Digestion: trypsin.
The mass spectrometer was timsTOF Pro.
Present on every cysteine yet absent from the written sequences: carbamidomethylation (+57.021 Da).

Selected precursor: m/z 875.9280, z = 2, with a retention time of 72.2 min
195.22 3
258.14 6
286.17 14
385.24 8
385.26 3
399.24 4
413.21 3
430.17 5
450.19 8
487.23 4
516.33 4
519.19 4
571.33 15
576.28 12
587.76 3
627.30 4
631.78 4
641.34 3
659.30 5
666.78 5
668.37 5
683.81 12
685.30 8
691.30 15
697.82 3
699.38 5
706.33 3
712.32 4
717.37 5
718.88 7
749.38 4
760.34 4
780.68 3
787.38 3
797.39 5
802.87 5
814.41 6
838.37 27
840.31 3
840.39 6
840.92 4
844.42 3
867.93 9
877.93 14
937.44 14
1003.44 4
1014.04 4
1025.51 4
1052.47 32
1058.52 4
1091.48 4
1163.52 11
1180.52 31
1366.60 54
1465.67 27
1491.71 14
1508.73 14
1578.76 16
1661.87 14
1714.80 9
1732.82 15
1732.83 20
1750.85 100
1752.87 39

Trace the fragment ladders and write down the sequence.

Given a precursor m/z of 875.9280 and a charge of 2+, the neutral mass equals 1749.841 Da.

Stepping through the y ions from the C-terminus, beginning from water plus a proton (19.018):
y ion 413.21: +394.19 = a gap that this step does not resolve
y ion 576.28: +163.07 = Y
y ion 691.30: +115.02 = D
y ion 838.37: +147.07 = F
y ion 937.44: +99.07 = V
y ion 1052.47: +115.03 = D
y ion 1180.52: +128.05 = Q
y ion 1366.60: +186.08 = W
y ion 1465.67: +99.07 = V
y ion 1578.76: +113.09 = L/I
Beyond the last y ion, up to the whole peptide (MH+): 172.09 = tentatively A + T, order unknown

b series (read from the N-terminus; start 1.007, a proton):
b ion 286.17: +285.16 = tentatively E + R, or V + W, order unknown
b ion 385.24: +99.07 = V
b ion 571.33: +186.09 = W
b ion 699.38: +128.05 = Q
b ion 814.41: +115.03 = D

So far the sequence reads [172.09 Da]LVWQDVFDY[394.19 Da], with masses in place of the unread parts. I and L are not distinguished.

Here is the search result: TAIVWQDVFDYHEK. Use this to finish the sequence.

172.09 = TA (calculated 172.085)
394.19 = HEK (calculated 394.196)
The whole peptide comes to 1749.836 Da, against 1749.841 measured.

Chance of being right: 99%
Fragment assignments: 258.14 -> y2-H2O | 286.17 -> b3 | 385.24 -> b4 | 399.24 -> IVW internal | 413.21 -> y3 | 430.17 -> WQD internal | 571.33 -> b5 | 576.28 -> y4 | 683.81 -> y10²⁺ | 691.30 -> y5 | 699.38 -> b6 | 797.39 -> b7-NH3 | 802.87 -> b13²⁺ | 814.41 -> b7 | 838.37 -> y6 | 937.44 -> y7 | 1052.47 -> y8 | 1163.52 -> y9-NH3 | 1180.52 -> y9 | 1366.60 -> y10 | 1465.67 -> y11 | 1578.76 -> y12 | 1750.85 -> prec